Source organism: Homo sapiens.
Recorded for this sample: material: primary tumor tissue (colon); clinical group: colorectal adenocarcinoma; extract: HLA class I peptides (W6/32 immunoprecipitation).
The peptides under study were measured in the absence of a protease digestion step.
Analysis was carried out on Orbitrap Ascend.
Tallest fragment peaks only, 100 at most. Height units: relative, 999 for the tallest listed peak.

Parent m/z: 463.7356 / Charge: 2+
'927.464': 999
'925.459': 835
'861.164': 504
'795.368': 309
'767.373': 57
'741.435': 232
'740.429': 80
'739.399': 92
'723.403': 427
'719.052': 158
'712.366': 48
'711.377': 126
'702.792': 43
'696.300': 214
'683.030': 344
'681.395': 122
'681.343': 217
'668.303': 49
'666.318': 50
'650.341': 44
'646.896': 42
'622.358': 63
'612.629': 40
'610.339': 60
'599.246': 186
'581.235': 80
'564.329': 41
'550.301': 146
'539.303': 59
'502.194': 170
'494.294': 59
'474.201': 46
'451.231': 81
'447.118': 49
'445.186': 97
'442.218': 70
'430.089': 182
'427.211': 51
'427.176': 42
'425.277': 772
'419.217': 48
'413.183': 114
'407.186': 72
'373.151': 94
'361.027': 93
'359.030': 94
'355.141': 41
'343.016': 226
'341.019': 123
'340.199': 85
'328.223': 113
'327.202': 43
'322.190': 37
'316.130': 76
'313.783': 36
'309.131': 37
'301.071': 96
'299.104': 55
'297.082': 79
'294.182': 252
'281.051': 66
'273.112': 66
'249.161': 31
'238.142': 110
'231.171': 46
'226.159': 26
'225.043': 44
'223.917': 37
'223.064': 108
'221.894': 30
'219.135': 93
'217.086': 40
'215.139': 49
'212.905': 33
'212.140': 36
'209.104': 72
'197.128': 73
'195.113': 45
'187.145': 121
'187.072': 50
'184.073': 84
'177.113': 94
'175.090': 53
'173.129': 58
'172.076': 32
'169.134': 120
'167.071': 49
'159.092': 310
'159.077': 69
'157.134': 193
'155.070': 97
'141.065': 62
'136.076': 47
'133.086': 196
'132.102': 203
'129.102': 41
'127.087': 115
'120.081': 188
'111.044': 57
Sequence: GEWEPPVI
Confidence: 99%
PTMs: none
Elemental formula: C44H63N9O13
Explained intensity: 26%
Cleavages seen: 6 of 7
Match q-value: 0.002
Taxon: Homo sapiens
Neutral mass: 925.457 Da
Order not fixed by the main ion series: G1-E2
Fragment ions: 132.102 (y1); 159.077 (a2); 159.092 (imm. W); 187.072 (b2); 231.171 (y2); 294.182 (internal PPV); 328.223 (y3); 355.141 (b3-H2O); 373.151 (b3); 413.183 (internal WEP); 425.277 (y4); 474.201 (a4); 502.194 (b4); 581.235 (b5-H2O); 599.246 (b5); 668.303 (a6); 696.300 (b6); 767.373 (a7); 795.368 (b7)